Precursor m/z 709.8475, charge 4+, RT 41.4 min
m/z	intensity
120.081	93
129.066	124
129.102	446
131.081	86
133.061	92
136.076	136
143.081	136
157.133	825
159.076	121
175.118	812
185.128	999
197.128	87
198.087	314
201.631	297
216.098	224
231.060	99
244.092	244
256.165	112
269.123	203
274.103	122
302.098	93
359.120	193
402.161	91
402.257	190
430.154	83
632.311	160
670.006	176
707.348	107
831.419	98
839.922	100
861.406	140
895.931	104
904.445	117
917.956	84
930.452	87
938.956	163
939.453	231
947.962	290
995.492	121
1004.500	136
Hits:
1. LAAGSADDQLSESTETLRGSTTQDARR [0.90]
Mods: none; Calculated monoisotopic mass: 2835.3595 Da; Cleavages seen: 8 of 26; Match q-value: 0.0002; Stretches of unproven order: L1-A2, G4-Q9, S13-D24, A25-R26
Labelled peaks: b2 (185.13) | a2 (157.13) | y1 (175.12) | int AGS-H2O (198.09) | y3^2+ (201.63) | y17^2+ (947.96) | int DQ (244.09) | y17-NH3^2+ (939.45) | int AGS (216.10) | int DDQ (359.12) | y3 (402.26) | y18^3+ (670.01) | y17-H2O^2+ (938.96) | y17^3+ (632.31) | int AA (143.08) | y18^2+ (1004.50) | int AG (129.07) | int SAD (274.10) | int SA (159.08) | y18-H2O^2+ (995.49) | y16^2+ (904.45) | b3 (256.17) | y16-NH3^2+ (895.93) | y15^2+ (839.92) | int DD (231.06) | y15-NH3^2+ (831.42) | int ADD (302.10) | int SA-CO (131.08) | int ADDQ (430.15)

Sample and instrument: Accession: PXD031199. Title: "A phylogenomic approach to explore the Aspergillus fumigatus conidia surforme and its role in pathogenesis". Sample details: material: conidial surface peptides (trypsin shaving); medium: potato dextrose agar. Peptides were generated by digestion with trypsin. Recorded on Q Exactive HF.